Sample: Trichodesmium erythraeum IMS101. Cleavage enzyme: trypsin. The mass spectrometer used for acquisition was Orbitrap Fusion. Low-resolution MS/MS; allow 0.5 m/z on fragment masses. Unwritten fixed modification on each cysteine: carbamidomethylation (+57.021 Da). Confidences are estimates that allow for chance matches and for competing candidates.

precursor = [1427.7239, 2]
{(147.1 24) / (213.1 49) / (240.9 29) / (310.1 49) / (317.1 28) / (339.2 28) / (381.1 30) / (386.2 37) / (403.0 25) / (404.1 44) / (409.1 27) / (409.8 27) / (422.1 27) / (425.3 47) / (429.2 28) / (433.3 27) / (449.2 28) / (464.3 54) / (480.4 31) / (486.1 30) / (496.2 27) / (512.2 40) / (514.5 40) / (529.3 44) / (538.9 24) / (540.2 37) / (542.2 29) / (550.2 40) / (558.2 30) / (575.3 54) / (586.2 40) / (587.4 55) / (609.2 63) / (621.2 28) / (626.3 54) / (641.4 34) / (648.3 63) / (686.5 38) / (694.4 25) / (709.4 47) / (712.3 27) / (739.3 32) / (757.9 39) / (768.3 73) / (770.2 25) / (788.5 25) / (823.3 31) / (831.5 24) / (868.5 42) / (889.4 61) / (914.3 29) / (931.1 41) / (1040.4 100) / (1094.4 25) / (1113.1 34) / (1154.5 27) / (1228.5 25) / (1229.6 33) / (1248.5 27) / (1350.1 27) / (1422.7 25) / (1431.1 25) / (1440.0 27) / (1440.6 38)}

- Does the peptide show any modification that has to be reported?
  No modifications to list.

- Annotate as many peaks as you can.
  147.1: y1 +K | 310.1: y2 +Y | 425.3: y3 +D | 512.2: y4 +S | 626.3: y5 +N | 739.3: y6 +L | 868.5: y7 +E | 1040.4: y9 +GD | 213.1: b2 +IV | 641.4: b6 | 712.3: b7 +A | 1422.7: y13-NH3 | 694.4: b7-H2O

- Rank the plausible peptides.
  IVGLEEASGFISIVGQTIGDELNSDYK
Probability correct: 99%
Other possibilities: none close

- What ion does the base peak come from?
  The ion at m/z 1040.4 is y9, corresponding to the last 9 residues (GDELNSDYK), charge 1+.

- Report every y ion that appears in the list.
  y1, y2, y3, y4, y5, y6, y7 and y9.

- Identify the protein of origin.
  Putative transcriptional regulator (Tery_0202, Q119Y3), residues 38 to 64.